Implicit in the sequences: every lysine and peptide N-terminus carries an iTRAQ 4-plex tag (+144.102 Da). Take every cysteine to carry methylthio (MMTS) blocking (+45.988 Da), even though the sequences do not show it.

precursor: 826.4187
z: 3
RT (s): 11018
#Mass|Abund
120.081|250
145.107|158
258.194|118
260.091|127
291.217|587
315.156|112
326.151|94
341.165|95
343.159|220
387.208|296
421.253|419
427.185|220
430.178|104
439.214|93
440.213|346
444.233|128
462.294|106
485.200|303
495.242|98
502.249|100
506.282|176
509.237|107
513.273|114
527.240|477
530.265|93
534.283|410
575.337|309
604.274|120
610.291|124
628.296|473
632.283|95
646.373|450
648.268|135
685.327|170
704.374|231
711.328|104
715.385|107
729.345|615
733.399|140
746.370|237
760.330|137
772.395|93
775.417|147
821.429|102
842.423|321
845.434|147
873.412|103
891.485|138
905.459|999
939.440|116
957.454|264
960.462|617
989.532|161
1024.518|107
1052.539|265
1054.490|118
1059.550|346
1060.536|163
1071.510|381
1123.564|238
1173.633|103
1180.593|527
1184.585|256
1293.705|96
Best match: LYPGASGDFAGLLNDLTTSCK - 99%
Chemical formula: C103[13C]6H173N25[15N]2O34S2; Monoisotopic mass: 2476.2222 Da; Error: +4.9 ppm; Explained intensity: 60%; Bond coverage: 18 of 20; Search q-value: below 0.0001; From protein: Fructose-1,6-bisphosphatase class 1 (fbp, B5ELA6); Protein's organism: Acidithiobacillus ferrooxidans; Measured neutral mass: 2476.234 Da
Fragment assignments: y1 at 291.217, y2 at 440.213, y3 at 527.240, y4 at 628.296, y5 at 729.345, y6 at 842.423, y7 at 957.454, y8 at 1071.510, y9 at 1184.585, b1 at 258.194, b2 at 421.253, b4 at 575.337, b5 at 646.373, b6 at 733.399, b8 at 905.459, b9 at 1052.539, b10 at 1123.564, b11 at 1180.593, y3-H2O at 509.237, y4-H2O at 610.291, y5-H2O at 711.328, y7-H2O at 939.440, y8-NH3 at 1054.490, y12-H2O(2+) at 704.374, b6-H2O at 715.385, internal SGD at 260.091, internal PGASGD at 485.200, Imm-F at 120.081

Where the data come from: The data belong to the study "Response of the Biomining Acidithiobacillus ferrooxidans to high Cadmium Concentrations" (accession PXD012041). This one is from Acidithiobacillus ferrooxidans ATCC 53993. Conditions of this sample: strain: ATCC 53993; material: cells; itraq mix: control (114), adapted to 100 mM CdSO4 (115), 60 min shock in 75 mM CdSO4 (116). Protease used: trypsin. MS used: TripleTOF 5600.